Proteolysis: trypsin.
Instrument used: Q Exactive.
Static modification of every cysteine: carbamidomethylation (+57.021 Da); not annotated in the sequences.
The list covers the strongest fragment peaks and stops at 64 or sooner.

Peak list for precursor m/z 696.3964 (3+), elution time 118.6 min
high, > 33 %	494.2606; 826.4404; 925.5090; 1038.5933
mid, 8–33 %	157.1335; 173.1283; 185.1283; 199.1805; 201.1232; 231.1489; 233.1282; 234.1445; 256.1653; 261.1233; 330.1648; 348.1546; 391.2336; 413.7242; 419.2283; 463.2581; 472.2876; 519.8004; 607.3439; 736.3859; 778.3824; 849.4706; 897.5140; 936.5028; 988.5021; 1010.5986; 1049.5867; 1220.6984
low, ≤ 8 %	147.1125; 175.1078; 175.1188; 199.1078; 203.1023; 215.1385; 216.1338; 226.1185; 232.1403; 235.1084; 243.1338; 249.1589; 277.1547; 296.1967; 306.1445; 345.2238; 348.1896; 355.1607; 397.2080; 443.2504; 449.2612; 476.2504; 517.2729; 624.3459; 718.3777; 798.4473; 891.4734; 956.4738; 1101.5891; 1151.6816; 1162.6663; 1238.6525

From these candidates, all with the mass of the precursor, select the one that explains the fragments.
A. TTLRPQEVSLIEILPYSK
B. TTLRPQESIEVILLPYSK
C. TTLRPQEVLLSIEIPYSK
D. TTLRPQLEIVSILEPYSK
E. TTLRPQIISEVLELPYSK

C, TTLRPQEVLLSIEIPYSK. The counts of b and y ions that match are 14 for A, 10 for B, 20 for C, 11 for D and 11 for E.

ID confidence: 0.99
Annotated peaks: y1 (147.1125) | internal-LS-28 (173.1283) | a2 (175.1078) | y3^2 (199.1078) | internal-LS (201.1232) | b2 (203.1023) | internal-TL (215.1385) | y2-18 (216.1338) | internal-PQ (226.1185) | internal-PY-28 (233.1282) | y2 (234.1445) | internal-IE (243.1338) | internal-PY (261.1233) | internal-SIE (330.1648) | internal-PYS (348.1546) | internal-PQE (355.1607) | y3 (397.2080) | b7^2 (413.7242) | internal-LSIE (443.2504) | b8^2 (463.2581) | b4 (472.2876) | y4-18 (476.2504) | y4 (494.2606) | b9^2 (519.8004) | y5 (607.3439) | y6-18 (718.3777) | y6 (736.3859) | a7 (798.4473) | b7 (826.4404) | y7 (849.4706) | a8 (897.5140) | b8 (925.5090) | y8 (936.5028) | a9 (1010.5986) | b9 (1038.5933) | y9 (1049.5867) | b10 (1151.6816) | y10 (1162.6663) | b11-18 (1220.6984)